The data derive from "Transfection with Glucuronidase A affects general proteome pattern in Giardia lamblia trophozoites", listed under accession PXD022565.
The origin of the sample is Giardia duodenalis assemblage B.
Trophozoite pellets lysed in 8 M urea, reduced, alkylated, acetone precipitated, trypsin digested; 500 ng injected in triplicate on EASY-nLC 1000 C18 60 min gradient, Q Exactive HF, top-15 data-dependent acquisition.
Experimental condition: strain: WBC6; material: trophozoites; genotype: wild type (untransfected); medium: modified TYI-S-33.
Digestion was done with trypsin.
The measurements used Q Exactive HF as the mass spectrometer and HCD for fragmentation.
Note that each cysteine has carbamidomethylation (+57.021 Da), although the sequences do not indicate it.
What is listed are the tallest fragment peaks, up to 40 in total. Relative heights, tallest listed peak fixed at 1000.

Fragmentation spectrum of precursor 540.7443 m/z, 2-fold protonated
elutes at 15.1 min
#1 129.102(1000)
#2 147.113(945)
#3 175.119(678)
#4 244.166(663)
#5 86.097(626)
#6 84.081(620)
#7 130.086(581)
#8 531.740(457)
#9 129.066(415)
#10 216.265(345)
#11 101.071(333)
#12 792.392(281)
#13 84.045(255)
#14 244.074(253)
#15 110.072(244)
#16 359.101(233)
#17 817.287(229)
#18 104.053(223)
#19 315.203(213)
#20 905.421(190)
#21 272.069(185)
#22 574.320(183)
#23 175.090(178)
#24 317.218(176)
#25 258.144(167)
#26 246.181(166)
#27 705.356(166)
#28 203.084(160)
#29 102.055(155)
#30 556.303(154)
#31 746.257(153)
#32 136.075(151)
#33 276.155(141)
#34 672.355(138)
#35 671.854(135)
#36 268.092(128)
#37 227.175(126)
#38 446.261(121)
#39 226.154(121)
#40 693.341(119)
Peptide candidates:
1) QCSMQEAVK: confident
Modifications: only the fixed ones; Formula: C42H73N13O16S2; Precursor mass error: +0.1 ppm; Intensity explained: 53%; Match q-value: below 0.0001; Source protein: Kelch repeat-containing protein/ WD-repeat family protein (QR46_4255, A0A132NNX3); Position in protein: 678-686; Stretches of unproven order: Q1-C2
Ion assignments: 84.045 [imm E-H2O]; 84.081 [imm K-NH3]; 101.071 [a1]; 102.055 [imm E]; 104.053 [imm M]; 129.102 [y1-H2O]; 130.086 [y1-NH3]; 147.113 [y1]; 246.181 [y2]; 272.069 [b2-NH3]; 317.218 [y3]; 359.101 [b3-NH3]; 446.261 [y4]; 531.740 [prec-H2O++]; 574.320 [y5]; 705.356 [y6]; 746.257 [b6-H2O]; 792.392 [y7]